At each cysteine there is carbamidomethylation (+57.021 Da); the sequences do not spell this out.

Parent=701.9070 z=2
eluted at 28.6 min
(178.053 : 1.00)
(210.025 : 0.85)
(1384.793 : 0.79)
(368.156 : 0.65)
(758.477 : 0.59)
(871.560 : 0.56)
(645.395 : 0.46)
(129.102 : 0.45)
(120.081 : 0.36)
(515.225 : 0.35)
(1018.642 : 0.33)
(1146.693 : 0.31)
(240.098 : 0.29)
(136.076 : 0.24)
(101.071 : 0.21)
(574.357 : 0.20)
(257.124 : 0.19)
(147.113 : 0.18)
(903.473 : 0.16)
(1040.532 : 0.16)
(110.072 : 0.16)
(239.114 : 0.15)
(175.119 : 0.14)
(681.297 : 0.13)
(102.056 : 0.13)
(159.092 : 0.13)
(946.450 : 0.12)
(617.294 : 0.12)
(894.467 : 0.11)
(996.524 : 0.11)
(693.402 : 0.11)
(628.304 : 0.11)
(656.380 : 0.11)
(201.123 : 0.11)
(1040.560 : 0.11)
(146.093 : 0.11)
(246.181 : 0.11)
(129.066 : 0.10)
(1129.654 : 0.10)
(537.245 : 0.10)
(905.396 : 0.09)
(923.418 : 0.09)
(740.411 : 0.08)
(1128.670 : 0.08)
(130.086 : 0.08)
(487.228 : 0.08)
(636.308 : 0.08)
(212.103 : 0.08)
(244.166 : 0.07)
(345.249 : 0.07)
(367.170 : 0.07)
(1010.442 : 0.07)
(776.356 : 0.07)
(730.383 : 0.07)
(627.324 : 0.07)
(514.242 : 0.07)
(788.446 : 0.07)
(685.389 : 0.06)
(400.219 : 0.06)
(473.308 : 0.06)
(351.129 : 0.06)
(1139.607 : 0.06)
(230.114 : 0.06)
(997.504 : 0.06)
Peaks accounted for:
* 147.113 = y1 +K
* 246.181 = y2 +V
* 345.249 = y3 +V
* 473.308 = y4 +Q
* 574.357 = y5 +T
* 645.395 = y6 +A
* 758.477 = y7 +L
* 871.560 = y8 +L
* 1018.642 = y9 +F
* 1146.693 = y10 +Q
* 257.124 = b2 +QQ
* 129.102 = y1-H2O
* 130.086 = y1-NH3
* 1128.670 = y10-H2O
* 1129.654 = y10-NH3
* 239.114 = b2-H2O
* 240.098 = b2-NH3
* 367.170 = b3-H2O
* 368.156 = b3-NH3
* 514.242 = b4-H2O
* 515.225 = b4-NH3
* 627.324 = b5-H2O
* 628.304 = b5-NH3
* 740.411 = b6-H2O
* 1040.560 = b9-H2O
* 1139.607 = b10-H2O
* 101.071 = a1
* 693.402 = prec-NH3++
* 212.103 = int TQ-H2O
* 230.114 = int TQ
* 400.219 = int ATQV
* 120.081 = imm F
Sequences that fit:
  QQQFLLATQVVK - 99%
PTMs: none
Formula: C64H107N17O18
Share of listed intensity explained: 54%
Bonds covered: 10 of 11
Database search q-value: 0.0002
Protein match: T-complex protein 1 subunit epsilon (ACA1_292900, L8HIH5)
Residues: 504-515
Precursor neutral mass: 1401.799 Da

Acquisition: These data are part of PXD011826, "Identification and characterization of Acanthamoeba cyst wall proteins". The sample material stems from Acanthamoeba castellanii str. Neff. Proteomic identification of cyst wall proteins of Acanthamoeba castellanii from purified mature cyst walls. Biological replicates were digested in solution or in gel with trypsin or chymotrypsin and analysed by LC-MS/MS to identify lectin families. Recorded for this sample: strain: Neff; material: purified mature cyst walls. The enzyme used for digestion was trypsin.